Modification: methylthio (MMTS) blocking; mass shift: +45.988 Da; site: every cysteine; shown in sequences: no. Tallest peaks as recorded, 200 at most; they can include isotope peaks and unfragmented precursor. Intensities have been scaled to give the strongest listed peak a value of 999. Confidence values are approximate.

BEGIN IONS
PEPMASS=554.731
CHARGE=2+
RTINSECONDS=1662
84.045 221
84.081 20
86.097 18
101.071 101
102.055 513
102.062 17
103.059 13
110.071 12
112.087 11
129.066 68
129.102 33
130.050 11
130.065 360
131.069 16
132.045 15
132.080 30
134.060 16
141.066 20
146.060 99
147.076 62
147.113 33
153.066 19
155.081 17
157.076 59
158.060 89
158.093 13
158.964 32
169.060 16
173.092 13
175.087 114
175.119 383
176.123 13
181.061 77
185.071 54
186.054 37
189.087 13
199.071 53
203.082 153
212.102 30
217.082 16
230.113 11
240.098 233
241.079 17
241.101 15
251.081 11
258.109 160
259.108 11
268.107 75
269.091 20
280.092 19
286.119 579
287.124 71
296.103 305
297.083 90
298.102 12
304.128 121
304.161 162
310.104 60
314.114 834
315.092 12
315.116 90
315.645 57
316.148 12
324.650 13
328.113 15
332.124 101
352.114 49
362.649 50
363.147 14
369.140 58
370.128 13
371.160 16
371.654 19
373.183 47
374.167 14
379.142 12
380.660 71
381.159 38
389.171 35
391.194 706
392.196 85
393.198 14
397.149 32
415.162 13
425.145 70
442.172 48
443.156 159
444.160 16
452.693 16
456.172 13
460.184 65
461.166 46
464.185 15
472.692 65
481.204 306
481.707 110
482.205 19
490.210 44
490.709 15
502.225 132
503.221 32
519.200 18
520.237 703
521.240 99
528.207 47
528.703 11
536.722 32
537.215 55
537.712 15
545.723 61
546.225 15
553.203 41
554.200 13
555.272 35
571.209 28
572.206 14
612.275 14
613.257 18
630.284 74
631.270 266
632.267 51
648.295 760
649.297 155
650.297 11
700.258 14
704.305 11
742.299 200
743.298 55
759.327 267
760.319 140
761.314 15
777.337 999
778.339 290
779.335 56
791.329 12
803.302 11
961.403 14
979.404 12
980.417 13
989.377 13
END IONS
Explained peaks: 175.12 -> y1 +R | 304.16 -> y2 +E | 391.19 -> y3 +S | 520.24 -> y4 +E | 648.30 -> y5 +Q | 324.65 -> y5^2 | 777.34 -> y6 +E | 389.17 -> y6^2 | 979.40 -> y7 +W[+15.9949] | 490.21 -> y7^2 | 332.12 -> b2 +EW[+15.9949] | 461.17 -> b3 +E | 158.09 -> y1-NH3 | 373.18 -> y3-H2O | 374.17 -> y3-NH3 | 502.23 -> y4-H2O | 630.28 -> y5-H2O | 631.27 -> y5-NH3 | 315.65 -> y5-H2O^2 | 759.33 -> y6-H2O | 380.66 -> y6-NH3^2 | 961.40 -> y7-H2O | 481.20 -> y7-H2O^2 | 314.11 -> b2-H2O | 443.16 -> b3-H2O | 571.21 -> b4-H2O | 700.26 -> b5-H2O | 102.06 -> a1 | 304.13 -> a2 | 545.72 -> precursor-H2O^2 | 189.09 -> internal-ES-CO | 199.07 -> internal-ES-H2O | 217.08 -> internal-ES | 230.11 -> internal-EQ-CO | 240.10 -> internal-EQ-H2O | 258.11 -> internal-EQ | 442.17 -> internal-W[+15.9949]EQ-H2O | 460.18 -> internal-W[+15.9949]EQ | 84.05 -> imm. E-H2O | 101.07 -> imm. Q | 112.09 -> imm. R-NH3 | 103.06 -> a1 iso1 | 176.12 -> y1 iso1 | 241.10 -> internal-EQ-H2O iso1 | 315.12 -> b2-H2O iso1 | 316.15 -> y5-H2O^2 iso1 | 381.16 -> y6-NH3^2 iso1 | 392.20 -> y3 iso1 | 393.20 -> y3 iso2 | 444.16 -> b3-H2O iso1 | 481.71 -> y7-H2O^2 iso1 | 482.21 -> y7-H2O^2 iso2 | 490.71 -> y7^2 iso1 | 521.24 -> y4 iso1 | 546.23 -> precursor-H2O^2 iso1 | 649.30 -> y5 iso1 | 650.30 -> y5 iso2 | 778.34 -> y6 iso1
Best hit: EW[+15.9949]EQESER [0.90]
Calculated monoisotopic mass: 1107.4469 Da
Bonds covered: 7 of 7
Source protein: PHD finger protein 3 (PHF3, Q92576)
Protein positions: 1938-1945
Protein's organism: Homo sapiens
Residues the ladder does not order: none

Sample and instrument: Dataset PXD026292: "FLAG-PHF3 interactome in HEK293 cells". The biological source of the sample is Homo sapiens. Experimental condition: strain: HEK293T; material: cells (anti-FLAG immunoprecipitate); time: 48 h after transfection. Digestion enzyme: trypsin. The measurements used Q Exactive as the mass spectrometer and HCD for fragmentation.